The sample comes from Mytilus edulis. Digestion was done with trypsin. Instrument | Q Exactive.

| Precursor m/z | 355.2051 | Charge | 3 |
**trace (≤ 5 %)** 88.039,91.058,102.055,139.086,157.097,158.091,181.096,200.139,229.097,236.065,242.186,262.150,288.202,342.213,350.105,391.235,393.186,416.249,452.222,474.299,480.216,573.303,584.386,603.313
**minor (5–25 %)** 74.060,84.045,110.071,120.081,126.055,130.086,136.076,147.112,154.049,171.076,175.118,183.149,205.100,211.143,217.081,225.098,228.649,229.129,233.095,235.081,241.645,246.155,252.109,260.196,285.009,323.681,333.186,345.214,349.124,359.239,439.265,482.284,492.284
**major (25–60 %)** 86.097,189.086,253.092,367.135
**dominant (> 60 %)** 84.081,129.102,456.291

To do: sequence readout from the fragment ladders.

The neutral mass calculated from the precursor m/z 355.2051 and charge 3+ is 1062.593 Da.

We read the y series from the C-terminus, starting from water plus a proton (19.018):
y1 175.118: +156.100 = R
y2 246.155: +71.037 = A
y3 359.239: +113.084 = L/I
y4 456.291: +97.052 = P
y5 584.386: +128.095 = K
Mass difference, last y ion to MH+: 479.21 = an unresolved gap

b series, read from the N-terminus, starting from a proton (1.007):
b2 253.092: +252.085 = a gap that fits D + H (order open)
b3 367.135: +114.043 = N
b4 480.216: +113.081 = L/I

That gives [252.085 Da]NLKPLAR; these steps do not settle the rest. L = Leu or Ile.

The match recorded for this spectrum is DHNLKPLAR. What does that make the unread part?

DH weighs 252.086, for the gap of 252.085.
Peptide mass: 1062.593 Da (calculated).

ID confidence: near certain
Matched peaks:
84.081 → imm(K-NH3)
86.097 → imm(L/I)
88.039 → a1
110.071 → imm(H)
158.091 → y1-NH3
175.118 → y1
183.149 → int(PL-CO)
211.143 → int(PL)
225.098 → a2
228.649 → y4 2+
229.129 → y2-NH3
235.081 → b2-H2O
242.186 → int(LK)
246.155 → y2
252.109 → int(HN)
253.092 → b2
342.213 → y3-NH3
349.124 → b3-H2O
350.105 → b3-NH3
359.239 → y3
367.135 → b3
439.265 → y4-NH3
452.222 → a4
456.291 → y4
480.216 → b4
584.386 → y5